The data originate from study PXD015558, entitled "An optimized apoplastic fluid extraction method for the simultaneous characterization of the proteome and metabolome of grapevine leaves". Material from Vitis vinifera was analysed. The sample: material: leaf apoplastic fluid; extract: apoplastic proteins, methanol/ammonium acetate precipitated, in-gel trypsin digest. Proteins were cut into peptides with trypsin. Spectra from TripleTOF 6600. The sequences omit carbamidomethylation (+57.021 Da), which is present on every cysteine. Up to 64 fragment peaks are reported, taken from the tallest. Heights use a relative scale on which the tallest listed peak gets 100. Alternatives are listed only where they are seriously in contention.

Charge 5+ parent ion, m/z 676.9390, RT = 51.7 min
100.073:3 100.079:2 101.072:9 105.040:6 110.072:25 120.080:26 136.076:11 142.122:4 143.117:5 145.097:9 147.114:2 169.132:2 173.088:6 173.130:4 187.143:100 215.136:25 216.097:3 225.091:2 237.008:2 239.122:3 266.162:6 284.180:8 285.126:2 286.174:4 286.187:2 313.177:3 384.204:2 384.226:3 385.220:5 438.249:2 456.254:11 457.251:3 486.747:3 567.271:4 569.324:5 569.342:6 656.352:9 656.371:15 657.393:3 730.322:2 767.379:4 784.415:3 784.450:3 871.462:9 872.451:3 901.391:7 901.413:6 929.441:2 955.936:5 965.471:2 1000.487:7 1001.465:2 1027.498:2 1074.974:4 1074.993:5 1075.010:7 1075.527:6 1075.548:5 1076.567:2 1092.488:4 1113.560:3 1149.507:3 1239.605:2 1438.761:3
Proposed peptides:
- TIATSAVHYNGVLEYDAHSLYGFSQSIATHK, probability 90%
Modified residues: none | Error: +3.3 ppm | Explained intensity: 74% | Backbone bonds with an ion: 13 of 30 | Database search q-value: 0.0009 | Order taken from the database: T1-I2, T4-L13, E14-H18, S19-Y21, G22-F23
Interpreted peaks:
ion	m/z
y1	147.114
y2	284.180
y3	385.220
y4	456.254
y5	569.342
y6	656.371
y7	784.415
y8	871.462
y10	1075.548
y13	1438.761
y18++	1027.498
b2	215.136
b3	286.174
y2-H2O	266.162
y4-H2O	438.249
y7-NH3	767.379
y7-NH3++	384.204
y9-H2O	1000.487
y16-H2O++	872.451
y19-H2O++	1075.010
y19-NH3++	1075.527
a2	187.143
int AT-CO	145.097
int AT	173.088
int SQ	216.097
int NGVL	384.226
Q immonium	101.072
H immonium	110.072
F immonium	120.080
Y immonium	136.076
y4 13C	457.251
y10 13C	1076.567